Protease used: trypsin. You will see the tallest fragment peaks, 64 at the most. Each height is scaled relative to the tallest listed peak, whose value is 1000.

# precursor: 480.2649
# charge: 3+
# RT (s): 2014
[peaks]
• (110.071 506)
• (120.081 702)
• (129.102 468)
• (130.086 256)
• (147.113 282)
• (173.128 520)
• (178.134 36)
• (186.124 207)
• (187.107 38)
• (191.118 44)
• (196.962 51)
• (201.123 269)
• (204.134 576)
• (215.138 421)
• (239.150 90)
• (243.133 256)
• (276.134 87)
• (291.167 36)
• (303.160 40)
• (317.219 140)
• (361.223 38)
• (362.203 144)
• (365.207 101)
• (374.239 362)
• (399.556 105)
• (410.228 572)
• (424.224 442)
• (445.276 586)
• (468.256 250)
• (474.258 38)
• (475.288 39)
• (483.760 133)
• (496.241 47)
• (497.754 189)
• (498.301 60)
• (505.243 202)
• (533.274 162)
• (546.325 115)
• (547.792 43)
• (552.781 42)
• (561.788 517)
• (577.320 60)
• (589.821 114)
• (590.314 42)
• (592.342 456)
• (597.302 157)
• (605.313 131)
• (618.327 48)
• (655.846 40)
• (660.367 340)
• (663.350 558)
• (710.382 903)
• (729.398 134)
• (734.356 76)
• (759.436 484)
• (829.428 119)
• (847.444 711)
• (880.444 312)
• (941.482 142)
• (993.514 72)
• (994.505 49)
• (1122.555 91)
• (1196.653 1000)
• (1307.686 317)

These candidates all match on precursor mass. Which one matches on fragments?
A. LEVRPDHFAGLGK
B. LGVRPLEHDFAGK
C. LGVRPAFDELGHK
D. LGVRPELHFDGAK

A.

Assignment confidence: 99%
Interpreted peaks: 110.071 (H immonium); 120.081 (F immonium); 129.102 (y1-H2O); 130.086 (y1-NH3); 147.113 (y1); 186.124 (y2-H2O); 187.107 (y2-NH3); 204.134 (y2); 215.138 (a2); 243.133 (b2); 276.134 (int FAG); 317.219 (y3); 365.207 (y7 2+); 374.239 (y4); 399.556 (y11 3+); 424.224 (b7 2+); 445.276 (y5); 468.256 (int VRPD); 474.258 (parent-H2O 3+); 497.754 (b8 2+); 498.301 (b4); 533.274 (b9 2+); 552.781 (b10-H2O 2+); 561.788 (b10 2+); 589.821 (y11-H2O 2+); 590.314 (y11-NH3 2+); 592.342 (y6); 618.327 (b11 2+); 663.350 (y12 2+); 710.382 (b6); 729.398 (y7); 829.428 (b7-H2O); 847.444 (b7); 941.482 (y9); 994.505 (b8); 1122.555 (b10); 1196.653 (y11); 1307.686 (y12-H2O)
Probably mixed in: SLVNALAGSK/2 at m/z 480.28, with 201.123 (b2); 291.167 (y3); 362.203 (y4); 475.288 (y5); 546.325 (y6); 660.367 (y7); 759.436 (y8)